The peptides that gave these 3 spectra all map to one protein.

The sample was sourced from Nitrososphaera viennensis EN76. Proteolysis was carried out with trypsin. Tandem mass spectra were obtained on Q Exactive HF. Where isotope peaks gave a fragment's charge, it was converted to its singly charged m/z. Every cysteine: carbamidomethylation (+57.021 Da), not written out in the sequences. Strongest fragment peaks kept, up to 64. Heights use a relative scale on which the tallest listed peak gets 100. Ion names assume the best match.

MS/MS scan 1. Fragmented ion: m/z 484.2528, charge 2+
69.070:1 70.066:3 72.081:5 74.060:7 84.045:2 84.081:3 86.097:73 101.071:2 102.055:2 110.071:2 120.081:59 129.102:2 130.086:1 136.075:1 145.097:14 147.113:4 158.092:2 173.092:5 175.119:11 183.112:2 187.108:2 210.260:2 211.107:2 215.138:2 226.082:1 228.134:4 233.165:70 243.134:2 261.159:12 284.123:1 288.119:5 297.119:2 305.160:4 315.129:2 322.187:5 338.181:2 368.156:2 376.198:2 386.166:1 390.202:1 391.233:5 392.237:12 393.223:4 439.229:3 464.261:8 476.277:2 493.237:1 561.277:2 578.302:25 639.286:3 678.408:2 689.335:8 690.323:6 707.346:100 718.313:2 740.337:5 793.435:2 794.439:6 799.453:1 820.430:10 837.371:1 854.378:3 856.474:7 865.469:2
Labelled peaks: y1 (175.119) | y2 (322.187) | y3 (393.223) | y4 (464.261) | y5 (578.302) | y6 (707.346) | y7 (820.430) | b2 (261.159) | b3 (390.202) | y1-NH3 (158.092) | y2-NH3 (305.160) | y3-NH3 (376.198) | y5-NH3 (561.277) | y6-H2O (689.335) | y6-NH3 (690.323) | a2 (233.165) | internal IE-CO (215.138) | internal IE (243.134) | internal ENA-H2O (297.119) | internal ENA (315.129) | internal ENAA (386.166) | immonium E-H2O (84.045) | immonium L/I (86.097) | immonium E (102.055) | immonium F (120.081)
Ranked matches:
1. FIENAAFR [99%]

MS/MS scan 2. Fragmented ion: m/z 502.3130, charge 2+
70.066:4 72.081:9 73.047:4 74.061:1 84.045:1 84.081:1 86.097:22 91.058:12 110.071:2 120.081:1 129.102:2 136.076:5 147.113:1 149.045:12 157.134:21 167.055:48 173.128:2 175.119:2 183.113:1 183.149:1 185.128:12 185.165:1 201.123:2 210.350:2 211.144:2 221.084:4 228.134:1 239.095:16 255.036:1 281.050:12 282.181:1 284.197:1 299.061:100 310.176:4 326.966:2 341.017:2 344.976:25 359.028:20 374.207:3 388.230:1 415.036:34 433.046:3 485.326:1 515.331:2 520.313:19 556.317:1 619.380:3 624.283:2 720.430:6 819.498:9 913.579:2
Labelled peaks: y1 (147.113) | y2 (310.176) | y4 (520.313) | y5 (619.380) | y6 (720.430) | y7 (819.498) | b2 (185.128) | b3 (284.197) | y1-H2O (129.102) | a2 (157.134) | internal PIY (374.207) | immonium P (70.066) | immonium V (72.081) | immonium T (74.061) | immonium K-NH3 (84.081) | immonium L/I (86.097) | immonium Y (136.076)
Ranked matches:
1. AIVTVPIYK [99%]

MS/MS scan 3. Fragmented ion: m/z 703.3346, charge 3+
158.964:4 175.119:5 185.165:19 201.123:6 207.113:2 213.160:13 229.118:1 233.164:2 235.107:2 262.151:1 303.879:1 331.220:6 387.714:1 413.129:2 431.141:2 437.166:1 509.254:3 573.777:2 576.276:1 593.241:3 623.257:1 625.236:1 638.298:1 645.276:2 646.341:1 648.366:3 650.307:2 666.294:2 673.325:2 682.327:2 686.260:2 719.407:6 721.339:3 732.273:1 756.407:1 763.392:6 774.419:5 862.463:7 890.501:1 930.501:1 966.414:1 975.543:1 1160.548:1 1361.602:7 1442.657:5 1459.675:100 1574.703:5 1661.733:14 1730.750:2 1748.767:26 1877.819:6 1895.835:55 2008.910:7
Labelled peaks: y1 (175.119) | y2 (331.220) | y6 (774.419) | y6++ (387.714) | y9++ (509.254) | y10++ (573.777) | y11++ (638.298) | y13 (1459.675) | y14 (1574.703) | y15 (1661.733) | y16 (1748.767) | y17 (1895.835) | y18 (2008.910) | b2 (213.160) | y6-H2O (756.407) | y13-NH3 (1442.657) | y13-H2O++ (721.339) | y16-H2O (1730.750) | y17-H2O (1877.819) | a2 (185.165) | internal LS (201.123) | internal FS-CO (207.113) | internal DL (229.118) | internal FS (235.107) | internal FSSD (437.166)
Ranked matches:
1. VLFSSDPSEEGADLSQDRR [99%]

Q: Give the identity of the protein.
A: histidine kinase (NVIE_026350, A0A060HK76).

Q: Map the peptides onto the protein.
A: VLFSSDPSEEGADLSQDRR (134-152), AIVTVPIYK (173-181), FIENAAFR (234-241).

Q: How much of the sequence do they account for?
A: 5%, that is 36 of 786 residues.